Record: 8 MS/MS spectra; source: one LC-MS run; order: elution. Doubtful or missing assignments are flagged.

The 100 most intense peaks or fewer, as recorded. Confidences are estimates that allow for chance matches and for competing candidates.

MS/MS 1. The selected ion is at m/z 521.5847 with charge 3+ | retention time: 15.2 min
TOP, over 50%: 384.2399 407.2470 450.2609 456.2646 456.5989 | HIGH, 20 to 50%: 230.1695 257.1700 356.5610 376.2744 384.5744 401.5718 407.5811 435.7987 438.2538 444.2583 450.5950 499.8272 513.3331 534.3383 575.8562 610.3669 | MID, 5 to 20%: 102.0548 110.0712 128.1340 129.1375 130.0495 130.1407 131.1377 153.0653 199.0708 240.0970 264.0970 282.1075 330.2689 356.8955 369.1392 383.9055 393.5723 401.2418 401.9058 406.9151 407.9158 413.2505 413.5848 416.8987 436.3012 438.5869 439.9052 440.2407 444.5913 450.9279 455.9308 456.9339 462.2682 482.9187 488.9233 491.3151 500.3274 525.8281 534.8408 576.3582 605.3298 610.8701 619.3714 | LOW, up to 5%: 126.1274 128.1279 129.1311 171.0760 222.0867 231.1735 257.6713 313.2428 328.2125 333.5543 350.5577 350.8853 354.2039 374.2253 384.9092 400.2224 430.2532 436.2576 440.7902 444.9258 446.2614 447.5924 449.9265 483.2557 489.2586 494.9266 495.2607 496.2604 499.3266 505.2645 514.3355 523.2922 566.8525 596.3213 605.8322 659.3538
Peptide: [Acetyl]-S[Phospho]STS[Phospho]QK[TMT6plex]HK[TMT6plex] [50%]; [Acetyl]-SS[Phospho]TS[Phospho]QK[TMT6plex]HK[TMT6plex] [45%]
Marked peaks for the leading candidate: 230.1695 -> tag ion | 376.2744 -> y1 | 435.7987 -> y3^2 | 513.3331 -> y2 | 257.1700 -> y2^2 | 499.8272 -> y4^2 | 534.3383 -> y5-H3PO4^2 | 129.1375 -> reporter | 131.1377 -> reporter | 130.1407 -> reporter | 534.8408 -> y5-H3PO4^2 iso1 | 110.0712 -> imm. H | 491.3151 -> y4-NH3^2 | 199.0708 -> b2-H3PO4 | 436.3012 -> y3^2 iso1 | 128.1340 -> reporter | 488.9233 -> precursor-H3PO4^3 | 500.3274 -> y4^2 iso1 | 129.1311 -> reporter | 257.6713 -> y2^2 iso1 | 128.1279 -> reporter | 514.3355 -> y2 iso1 | 489.2586 -> precursor-H3PO4^3 iso1 | 126.1274 -> reporter | 231.1735 -> tag ion iso1

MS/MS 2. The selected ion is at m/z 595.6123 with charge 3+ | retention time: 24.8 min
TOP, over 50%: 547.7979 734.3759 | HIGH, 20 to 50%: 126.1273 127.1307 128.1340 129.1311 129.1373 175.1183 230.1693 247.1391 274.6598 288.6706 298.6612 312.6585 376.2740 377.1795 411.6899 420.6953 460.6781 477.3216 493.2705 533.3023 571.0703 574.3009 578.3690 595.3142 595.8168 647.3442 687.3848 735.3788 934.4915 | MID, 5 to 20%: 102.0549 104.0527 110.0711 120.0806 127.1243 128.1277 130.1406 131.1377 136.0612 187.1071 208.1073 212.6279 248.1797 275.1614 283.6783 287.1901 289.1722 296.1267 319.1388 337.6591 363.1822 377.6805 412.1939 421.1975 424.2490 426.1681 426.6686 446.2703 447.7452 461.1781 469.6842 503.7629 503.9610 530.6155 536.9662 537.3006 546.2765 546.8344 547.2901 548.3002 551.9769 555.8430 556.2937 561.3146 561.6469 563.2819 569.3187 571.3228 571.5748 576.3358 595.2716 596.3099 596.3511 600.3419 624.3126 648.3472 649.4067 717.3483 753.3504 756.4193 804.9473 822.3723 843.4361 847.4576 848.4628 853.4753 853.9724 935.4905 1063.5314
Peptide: [TMT6plex]-GHS[Phospho]MESLSNSSALR [99%]
Chemical formula: C66[13C]4H119N21[15N]O28PS
Cleavages seen: 11 of 13
Marked peaks: 734.3759 -> y7 | 420.6953 -> b6-H3PO4^2 | 175.1183 -> y1 | 247.1391 -> b3-H3PO4^2 | 377.1795 -> b5-H3PO4^2 | 647.3442 -> y6 | 460.6781 -> b6-H2O^2 | 934.4915 -> y9 | 312.6585 -> b4-H3PO4^2 | 128.1340 -> reporter | 735.3788 -> y7 iso1 | 230.1693 -> tag ion | 493.2705 -> b3-H3PO4 | 126.1273 -> reporter | 127.1307 -> reporter | 129.1373 -> reporter | 533.3023 -> y5 | 129.1311 -> reporter | 296.1267 -> b3^2 | 131.1377 -> reporter | 426.1681 -> b5^2 | 128.1277 -> reporter | 127.1243 -> reporter | 847.4576 -> y8 | 130.1406 -> reporter | 421.1975 -> b6-H3PO4^2 iso1 | 424.2490 -> b2 | 377.6805 -> b5-H3PO4^2 iso1 | 935.4905 -> y9 iso1 | 469.6842 -> b6^2 | 848.4628 -> y8 iso1 | 104.0527 -> imm. M | 446.2703 -> y4 | 1063.5314 -> y10 | 110.0711 -> imm. H | 648.3472 -> y6 iso1 | 461.1781 -> b6-H2O^2 iso1 | 426.6686 -> b5^2 iso1 | 753.3504 -> b5-H3PO4 | 102.0549 -> imm. E | 212.6279 -> b2^2 | 624.3126 -> b4-H3PO4 | 717.3483 -> y7-NH3 | 287.1901 -> b1

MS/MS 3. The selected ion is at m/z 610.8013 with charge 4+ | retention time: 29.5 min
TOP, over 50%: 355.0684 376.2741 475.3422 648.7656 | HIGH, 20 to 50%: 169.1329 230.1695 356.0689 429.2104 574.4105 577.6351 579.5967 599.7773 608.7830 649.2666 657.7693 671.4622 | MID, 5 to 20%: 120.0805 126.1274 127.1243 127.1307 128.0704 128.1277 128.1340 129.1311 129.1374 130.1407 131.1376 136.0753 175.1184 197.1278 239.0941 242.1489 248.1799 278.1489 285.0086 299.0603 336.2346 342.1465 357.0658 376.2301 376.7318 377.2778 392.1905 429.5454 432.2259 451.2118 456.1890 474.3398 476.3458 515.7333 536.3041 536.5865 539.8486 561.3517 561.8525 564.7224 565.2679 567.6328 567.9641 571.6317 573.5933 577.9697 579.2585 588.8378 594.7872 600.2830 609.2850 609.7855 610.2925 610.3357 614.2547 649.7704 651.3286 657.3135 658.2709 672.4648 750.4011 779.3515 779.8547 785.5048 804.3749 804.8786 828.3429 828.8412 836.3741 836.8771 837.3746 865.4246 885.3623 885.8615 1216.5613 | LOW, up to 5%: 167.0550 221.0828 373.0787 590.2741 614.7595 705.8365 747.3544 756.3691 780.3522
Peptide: [TMT6plex]-SDS[Phospho]REDEVSPPM[Oxidation]NPVVK[TMT6plex] [90%]; [TMT6plex]-S[Phospho]DSREDEVSPPM[Oxidation]NPVVK[TMT6plex] [10%]
Chemical formula: C94[13C]8H169N24[15N]2O38PS
Cleavages seen: 9 of 16
Marked peaks for the leading candidate: 475.3422 -> y2 | 648.7656 -> b9-H2O^2 | 376.2741 -> y1 | 671.4622 -> y4 | 608.7830 -> b9-H3PO4^2 | 169.1329 -> internal PV-CO | 657.7693 -> b9^2 | 574.4105 -> y3 | 649.2666 -> b9-H2O^2 iso1 | 230.1695 -> tag ion | 476.3458 -> y2 iso1 | 836.3741 -> b13-H3PO4^2 | 672.4648 -> y4 iso1 | 779.3515 -> b12-H3PO4^2 | 336.2346 -> y4^2 | 130.1407 -> reporter | 129.1311 -> reporter | 127.1243 -> reporter | 126.1274 -> reporter | 129.1374 -> reporter | 127.1307 -> reporter | 456.1890 -> internal PPM[Oxidation]N | 131.1376 -> reporter | 128.1340 -> reporter | 197.1278 -> internal PV | 609.2850 -> b9-H3PO4^2 iso1 | 128.1277 -> reporter | 885.3623 -> b13^2 | 451.2118 -> b6-H3PO4^2 | 658.2709 -> b9^2 iso1 | 779.8547 -> b12-H3PO4^2 iso1 | 432.2259 -> b2 | 836.8771 -> b13-H3PO4^2 iso1 | 785.5048 -> y5 | 649.7704 -> b9-H2O^2 iso2 | 564.7224 -> b7^2 | 828.3429 -> b12^2 | 657.3135 -> b10-H3PO4^2 | 377.2778 -> y1 iso1 | 614.2547 -> b8^2 | 515.7333 -> b7-H3PO4^2 | 565.2679 -> b8-H3PO4^2 | 828.8412 -> b12^2 iso1 | 342.1465 -> internal PPM[Oxidation] | 609.7855 -> b9-H3PO4^2 iso2 | 837.3746 -> b13-H3PO4^2 iso2 | 885.8615 -> b13^2 iso1 | 1216.5613 -> b9-H3PO4 | 780.3522 -> b12-H3PO4^2 iso2 | 705.8365 -> b11-H3PO4^2 | 614.7595 -> b8^2 iso1

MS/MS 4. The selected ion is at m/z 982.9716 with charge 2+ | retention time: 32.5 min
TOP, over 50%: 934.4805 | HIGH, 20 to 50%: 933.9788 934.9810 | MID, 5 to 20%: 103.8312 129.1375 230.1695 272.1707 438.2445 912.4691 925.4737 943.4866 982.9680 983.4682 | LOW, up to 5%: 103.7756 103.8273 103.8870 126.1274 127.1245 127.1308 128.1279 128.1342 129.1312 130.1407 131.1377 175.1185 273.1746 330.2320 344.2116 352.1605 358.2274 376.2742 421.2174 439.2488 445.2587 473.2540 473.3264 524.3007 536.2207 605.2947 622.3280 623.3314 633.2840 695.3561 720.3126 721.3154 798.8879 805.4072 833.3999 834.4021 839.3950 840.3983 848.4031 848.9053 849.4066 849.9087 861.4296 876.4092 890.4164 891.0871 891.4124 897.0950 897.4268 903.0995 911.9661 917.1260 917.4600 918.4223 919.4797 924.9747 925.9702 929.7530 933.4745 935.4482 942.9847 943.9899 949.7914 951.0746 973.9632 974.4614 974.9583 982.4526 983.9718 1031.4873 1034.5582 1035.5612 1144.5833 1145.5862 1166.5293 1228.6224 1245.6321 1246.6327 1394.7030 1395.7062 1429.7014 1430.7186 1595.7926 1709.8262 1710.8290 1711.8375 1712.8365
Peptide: [TMT6plex]-NEC[Carbamidomethyl]SITPLTPSPS[Phospho]PR [98%]
Chemical formula: C77[13C]4H135N21[15N]O30PS
Cleavages seen: 10 of 14
Marked peaks: 934.4805 -> precursor-H3PO4^2 iso1 | 933.9788 -> precursor-H3PO4^2 | 934.9810 -> precursor-H3PO4^2 iso2 | 272.1707 -> y2 | 230.1695 -> tag ion | 982.9680 -> precursor^2 | 438.2445 -> y4-H3PO4 | 129.1375 -> reporter | 130.1407 -> reporter | 175.1185 -> y1 | 833.3999 -> b5 | 128.1342 -> reporter | 129.1312 -> reporter | 128.1279 -> reporter | 131.1377 -> reporter | 126.1274 -> reporter | 127.1308 -> reporter | 127.1245 -> reporter | 720.3126 -> b4 | 622.3280 -> y6-H3PO4 | 974.4614 -> precursor-NH3^2 | 1245.6321 -> b9 | 1246.6327 -> b9 iso1 | 344.2116 -> b1 | 473.2540 -> b2 | 273.1746 -> y2 iso1 | 1144.5833 -> b8 | 834.4021 -> b5 iso1 | 633.2840 -> b3 | 1034.5582 -> y10-H3PO4 | 973.9632 -> precursor-H2O^2 | 1145.5862 -> b8 iso1 | 974.9583 -> precursor-NH3^2 iso1 | 445.2587 -> a2 | 805.4072 -> a5 | 1595.7926 -> b13-H3PO4 | 1035.5612 -> y10-H3PO4 iso1 | 1429.7014 -> b11 | 536.2207 -> y4 | 721.3154 -> b4 iso1 | 605.2947 -> a3 | 1395.7062 -> y13-H3PO4 iso1 | 439.2488 -> y4-H3PO4 iso1 | 623.3314 -> y6-H3PO4 iso1 | 1394.7030 -> y13-H3PO4

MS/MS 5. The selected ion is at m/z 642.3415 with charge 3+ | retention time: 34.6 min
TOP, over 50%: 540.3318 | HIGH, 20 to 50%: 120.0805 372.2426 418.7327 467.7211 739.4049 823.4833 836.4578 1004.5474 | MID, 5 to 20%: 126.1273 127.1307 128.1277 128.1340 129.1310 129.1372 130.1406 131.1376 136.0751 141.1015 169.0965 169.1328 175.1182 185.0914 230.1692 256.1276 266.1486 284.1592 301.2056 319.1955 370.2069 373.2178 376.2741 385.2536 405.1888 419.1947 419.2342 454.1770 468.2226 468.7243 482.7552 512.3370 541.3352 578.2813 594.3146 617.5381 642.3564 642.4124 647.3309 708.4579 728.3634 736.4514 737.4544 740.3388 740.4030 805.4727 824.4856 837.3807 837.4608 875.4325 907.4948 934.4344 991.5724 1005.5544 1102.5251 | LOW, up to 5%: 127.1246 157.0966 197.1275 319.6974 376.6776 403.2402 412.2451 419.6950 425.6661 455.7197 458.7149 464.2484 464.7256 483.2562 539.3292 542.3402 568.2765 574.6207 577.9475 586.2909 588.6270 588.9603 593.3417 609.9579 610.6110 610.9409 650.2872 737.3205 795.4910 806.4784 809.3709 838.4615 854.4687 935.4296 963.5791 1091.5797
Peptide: [TMT6plex]-AAPAPVSPAPPSLS[Phospho]PTR [98%]
Chemical formula: C80[13C]4H139N21[15N]O27P
Cleavages seen: 9 of 16
Marked peaks: 540.3318 -> b4 | 467.7211 -> y8^2 | 418.7327 -> y8-H3PO4^2 | 836.4578 -> y8-H3PO4 | 372.2426 -> b2 | 823.4833 -> b7 | 739.4049 -> y7-H3PO4 | 1004.5474 -> y10-H3PO4 | 736.4514 -> b6 | 373.2178 -> y3 | 541.3352 -> b4 iso1 | 266.1486 -> internal PAP | 934.4344 -> y8 | 805.4727 -> b7-H2O | 837.4608 -> y8-H3PO4 iso1 | 419.2342 -> y8-H3PO4^2 iso1 | 468.2226 -> y8^2 iso1 | 175.1182 -> y1 | 284.1592 -> internal PVS | 185.0914 -> internal SP | 708.4579 -> a6 | 230.1692 -> tag ion | 141.1015 -> internal AP-CO | 837.3807 -> y7 | 169.0965 -> internal AP | 419.1947 -> y7^2 | 512.3370 -> a4 | 991.5724 -> b9 | 468.7243 -> y8^2 iso2 | 824.4856 -> b7 iso1 | 128.1277 -> reporter | 301.2056 -> b1 | 169.1328 -> internal PV-CO | 370.2069 -> y7-H3PO4^2 | 740.4030 -> y7-H3PO4 iso1 | 1005.5544 -> y10-H3PO4 iso1 | 1102.5251 -> y10 | 737.4544 -> b6 iso1 | 129.1310 -> reporter | 256.1276 -> internal SPA | 128.1340 -> reporter | 131.1376 -> reporter | 907.4948 -> y9-H3PO4 | 130.1406 -> reporter | 129.1372 -> reporter | 126.1273 -> reporter | 127.1307 -> reporter | 1091.5797 -> y11-H3PO4 | 157.0966 -> internal SP-CO | 197.1275 -> internal PV | 127.1246 -> reporter | 935.4296 -> y8 iso1 | 795.4910 -> a7 | 806.4784 -> b7-H2O iso1 | 963.5791 -> a9 | 838.4615 -> y8-H3PO4 iso2 | 419.6950 -> y7^2 iso1 | 458.7149 -> y8-H2O^2 | 542.3402 -> b4 iso2

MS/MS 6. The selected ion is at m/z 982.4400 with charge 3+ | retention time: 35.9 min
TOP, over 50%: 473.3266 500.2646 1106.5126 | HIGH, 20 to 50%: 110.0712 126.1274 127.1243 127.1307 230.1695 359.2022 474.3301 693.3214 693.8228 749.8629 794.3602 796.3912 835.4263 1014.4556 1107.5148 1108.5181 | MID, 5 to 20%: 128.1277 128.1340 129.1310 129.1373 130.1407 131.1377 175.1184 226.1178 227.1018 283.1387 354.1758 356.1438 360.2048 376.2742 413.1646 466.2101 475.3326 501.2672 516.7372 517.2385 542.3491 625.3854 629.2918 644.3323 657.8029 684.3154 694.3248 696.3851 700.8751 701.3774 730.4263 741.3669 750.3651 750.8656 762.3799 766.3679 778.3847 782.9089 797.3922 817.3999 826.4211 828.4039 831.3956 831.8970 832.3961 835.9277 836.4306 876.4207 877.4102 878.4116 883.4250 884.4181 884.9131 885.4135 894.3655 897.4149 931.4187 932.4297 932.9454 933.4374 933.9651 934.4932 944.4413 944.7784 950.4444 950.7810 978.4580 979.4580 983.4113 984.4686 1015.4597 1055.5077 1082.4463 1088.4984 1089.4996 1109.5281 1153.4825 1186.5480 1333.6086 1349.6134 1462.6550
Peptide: [TMT6plex]-SNS[Phospho]PVHTPQGALYMATSPSPSS[Phospho]PSR [75%]; [TMT6plex]-SNS[Phospho]PVHTPQGALYMATSPS[Phospho]PSSPSR [10%]; [TMT6plex]-SNS[Phospho]PVHTPQGALYMATSPSPS[Phospho]SPSR [5%]
Marked peaks for the leading candidate: 500.2646 -> b3-H3PO4 | 359.2022 -> y3 | 693.3214 -> b11^2 | 127.1307 -> reporter | 749.8629 -> b12^2 | 127.1243 -> reporter | 110.0712 -> imm. H | 126.1274 -> reporter | 230.1695 -> tag ion | 796.3912 -> y8-H3PO4 | 794.3602 -> b5 | 693.8228 -> b11^2 iso1 | 1014.4556 -> b7-H2O | 894.3655 -> y8 | 750.3651 -> b12^2 iso1 | 831.3956 -> b13^2 | 516.7372 -> b7^2 | 128.1340 -> reporter | 934.4932 -> b7-H3PO4 | 831.8970 -> b13^2 iso1 | 883.4250 -> y9-H3PO4 | 129.1310 -> reporter | 175.1184 -> y1 | 700.8751 -> b12-H3PO4^2 | 354.1758 -> internal PQGA | 128.1277 -> reporter | 932.4297 -> b15^2 | 984.4686 -> y10-H3PO4 | 832.3961 -> b13^2 iso2 | 1082.4463 -> y10 | 466.2101 -> b6^2 | 1153.4825 -> y11 | 931.4187 -> b6 | 644.3323 -> b11-H3PO4^2 | 694.3248 -> b11^2 iso2 | 517.2385 -> b7^2 iso1 | 657.8029 -> b10^2 | 226.1178 -> internal PQ | 1186.5480 -> y12-H3PO4 | 130.1407 -> reporter | 1015.4597 -> b7-H2O iso1 | 766.3679 -> a5 | 129.1373 -> reporter | 933.9651 -> b16-H3PO4^2 | 696.3851 -> b5-H3PO4 | 797.3922 -> y8-H3PO4 iso1 | 750.8656 -> b12^2 iso2 | 501.2672 -> b3-H3PO4 iso1 | 131.1377 -> reporter | 283.1387 -> internal PQG | 684.3154 -> b11-H2O^2 | 1055.5077 -> y11-H3PO4 | 360.2048 -> y3 iso1 | 629.2918 -> b9^2 | 701.3774 -> b12-H3PO4^2 iso1 | 1349.6134 -> y13-H3PO4

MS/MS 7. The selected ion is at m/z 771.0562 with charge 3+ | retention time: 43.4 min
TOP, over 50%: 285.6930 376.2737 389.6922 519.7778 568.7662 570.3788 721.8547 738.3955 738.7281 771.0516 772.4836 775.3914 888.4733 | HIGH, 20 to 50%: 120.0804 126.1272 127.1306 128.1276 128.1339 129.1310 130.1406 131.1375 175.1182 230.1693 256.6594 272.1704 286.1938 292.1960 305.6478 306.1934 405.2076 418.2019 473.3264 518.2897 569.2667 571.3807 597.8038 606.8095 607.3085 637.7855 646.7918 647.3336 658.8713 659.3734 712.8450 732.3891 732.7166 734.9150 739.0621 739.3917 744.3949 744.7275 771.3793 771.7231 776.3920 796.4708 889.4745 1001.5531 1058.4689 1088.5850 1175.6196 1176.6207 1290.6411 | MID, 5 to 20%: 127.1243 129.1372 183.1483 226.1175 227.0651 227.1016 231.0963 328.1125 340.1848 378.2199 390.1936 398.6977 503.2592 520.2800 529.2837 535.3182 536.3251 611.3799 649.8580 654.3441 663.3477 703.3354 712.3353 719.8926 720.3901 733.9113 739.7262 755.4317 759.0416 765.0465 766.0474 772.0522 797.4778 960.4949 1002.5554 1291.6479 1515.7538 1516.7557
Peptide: [TMT6plex]-RGS[Phospho]VSGPADSSIIQELTER [99%]
Chemical formula: C90[13C]4H161N27[15N]O37P
Cleavages seen: 12 of 18
Marked peaks: 738.3955 -> precursor-H3PO4^3 | 738.7281 -> precursor-H3PO4^3 iso1 | 771.0516 -> precursor^3 | 888.4733 -> y7 | 775.3914 -> y6 | 519.7778 -> b9-H3PO4^2 | 389.6922 -> b5-H2O^2 | 568.7662 -> b9^2 | 256.6594 -> b3-H3PO4^2 | 739.0621 -> precursor-H3PO4^3 iso2 | 1175.6196 -> y10 | 306.1934 -> b4-H3PO4^2 | 175.1182 -> y1 | 127.1306 -> reporter | 230.1693 -> tag ion | 889.4745 -> y7 iso1 | 739.3917 -> precursor-H3PO4^3 iso3 | 1176.6207 -> y10 iso1 | 126.1272 -> reporter | 128.1339 -> reporter | 776.3920 -> y6 iso1 | 518.2897 -> y4 | 1001.5531 -> y8 | 646.7918 -> b11-H2O^2 | 1088.5850 -> y9 | 128.1276 -> reporter | 130.1406 -> reporter | 606.8095 -> b11-H3PO4^2 | 405.2076 -> y3 | 771.3793 -> precursor^3 iso1 | 418.2019 -> b6-H2O^2 | 569.2667 -> b9^2 iso1 | 607.3085 -> b11-H3PO4^2 iso1 | 131.1375 -> reporter | 1290.6411 -> y11 | 129.1310 -> reporter | 305.6478 -> b3^2 | 647.3336 -> y5 | 712.3353 -> b12^2 | 663.3477 -> b12-H3PO4^2 | 703.3354 -> b12-H2O^2 | 231.0963 -> internal TE | 226.1175 -> internal GPA | 520.2800 -> b9-H3PO4^2 iso1 | 720.3901 -> b13-H3PO4^2 iso1 | 129.1372 -> reporter | 719.8926 -> b13-H3PO4^2 | 390.1936 -> b5-H2O^2 iso1 | 127.1243 -> reporter | 1515.7538 -> y14 | 1002.5554 -> y8 iso1 | 755.4317 -> b6-H3PO4 | 765.0465 -> precursor-H2O^3 | 378.2199 -> b6-H3PO4^2 | 611.3799 -> b4-H3PO4 | 1291.6479 -> y11 iso1 | 1516.7557 -> y14 iso1 | 398.6977 -> b5^2

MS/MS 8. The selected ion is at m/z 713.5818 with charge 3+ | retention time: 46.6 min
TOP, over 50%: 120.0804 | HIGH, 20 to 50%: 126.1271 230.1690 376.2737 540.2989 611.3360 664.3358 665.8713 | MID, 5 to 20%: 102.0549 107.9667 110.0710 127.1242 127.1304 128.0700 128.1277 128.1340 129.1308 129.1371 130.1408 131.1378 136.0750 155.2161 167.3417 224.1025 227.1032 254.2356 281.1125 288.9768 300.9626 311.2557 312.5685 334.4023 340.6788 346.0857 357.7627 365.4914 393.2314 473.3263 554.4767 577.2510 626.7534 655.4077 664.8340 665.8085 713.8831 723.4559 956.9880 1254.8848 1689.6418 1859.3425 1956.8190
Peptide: [TMT6plex]-YFAES[Phospho]DNDDDDDM[Oxidation]FD [90%]
Chemical formula: C83[13C]4H117N17[15N]O41PS
Cleavages seen: 4 of 14
Marked peaks: 120.0804 -> imm. F | 611.3360 -> b3 | 540.2989 -> b2 | 230.1690 -> tag ion | 126.1271 -> reporter | 129.1308 -> reporter | 128.1340 -> reporter | 127.1242 -> reporter | 127.1304 -> reporter | 281.1125 -> y2 | 393.2314 -> b1 | 346.0857 -> internal DDD | 136.0750 -> imm. Y | 128.1277 -> reporter | 131.1378 -> reporter | 102.0549 -> imm. E | 130.1408 -> reporter | 129.1371 -> reporter

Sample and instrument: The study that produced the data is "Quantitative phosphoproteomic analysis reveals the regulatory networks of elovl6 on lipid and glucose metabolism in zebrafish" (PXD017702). The sample comes from Danio rerio. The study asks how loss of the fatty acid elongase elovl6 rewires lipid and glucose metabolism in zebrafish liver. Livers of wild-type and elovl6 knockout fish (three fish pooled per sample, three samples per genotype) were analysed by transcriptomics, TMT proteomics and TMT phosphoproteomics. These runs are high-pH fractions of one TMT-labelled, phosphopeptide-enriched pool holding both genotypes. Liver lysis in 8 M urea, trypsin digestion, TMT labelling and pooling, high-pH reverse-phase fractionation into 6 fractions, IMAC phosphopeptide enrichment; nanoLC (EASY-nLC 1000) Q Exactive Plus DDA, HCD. Sample conditions: material: liver; extract: IMAC phosphopeptide enrichment; tmt mix: wild type and elovl6 knockout livers. Protease: trypsin. Instrument used: Q Exactive Plus. Fragmentation used: HCD.